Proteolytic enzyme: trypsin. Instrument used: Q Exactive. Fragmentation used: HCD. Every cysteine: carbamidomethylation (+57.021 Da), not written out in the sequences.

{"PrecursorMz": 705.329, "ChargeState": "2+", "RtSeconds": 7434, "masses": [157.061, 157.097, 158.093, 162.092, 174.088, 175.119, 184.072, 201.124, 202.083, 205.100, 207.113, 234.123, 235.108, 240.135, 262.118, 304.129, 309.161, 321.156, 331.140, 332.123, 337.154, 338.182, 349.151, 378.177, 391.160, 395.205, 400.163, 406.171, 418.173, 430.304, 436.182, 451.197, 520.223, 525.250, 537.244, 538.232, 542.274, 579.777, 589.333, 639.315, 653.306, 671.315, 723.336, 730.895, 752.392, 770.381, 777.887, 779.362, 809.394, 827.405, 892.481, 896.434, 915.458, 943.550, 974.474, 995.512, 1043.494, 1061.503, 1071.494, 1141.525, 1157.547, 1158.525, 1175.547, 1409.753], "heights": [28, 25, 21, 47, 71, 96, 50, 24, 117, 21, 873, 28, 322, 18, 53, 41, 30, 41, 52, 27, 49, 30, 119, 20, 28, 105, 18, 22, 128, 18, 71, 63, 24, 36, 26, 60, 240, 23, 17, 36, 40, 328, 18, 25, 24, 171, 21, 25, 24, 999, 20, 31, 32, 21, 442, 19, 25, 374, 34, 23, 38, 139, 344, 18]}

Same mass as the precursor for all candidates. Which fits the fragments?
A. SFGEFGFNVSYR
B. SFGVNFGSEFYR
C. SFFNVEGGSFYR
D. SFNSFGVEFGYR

Result: D, SFNSFGVEFGYR. b and y ion matches: 4 for A, 4 for B, 4 for C and 13 for D.

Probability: 99%
Assignments: 157.10 = internal GV | 158.09 = y1-NH3 | 174.09 = internal NS-CO | 175.12 = y1 | 184.07 = internal NS-H2O | 202.08 = internal NS | 207.11 = a2 | 234.12 = internal FN-CO | 235.11 = b2 | 262.12 = internal FN | 321.16 = a3 | 331.14 = b3-H2O | 332.12 = b3-NH3 | 338.18 = y2 | 349.15 = b3 | 378.18 = y3-NH3 | 395.21 = y3 | 406.17 = internal NSFG | 418.17 = b4-H2O | 436.18 = b4 | 525.25 = y4-NH3 | 542.27 = y4 | 653.31 = y5-H2O | 671.32 = y5 | 770.38 = y6 | 809.39 = y7-H2O | 827.41 = y7 | 974.47 = y8 | 1043.49 = y9-H2O | 1061.50 = y9 | 1157.55 = y10-H2O | 1158.53 = y10-NH3 | 1175.55 = y10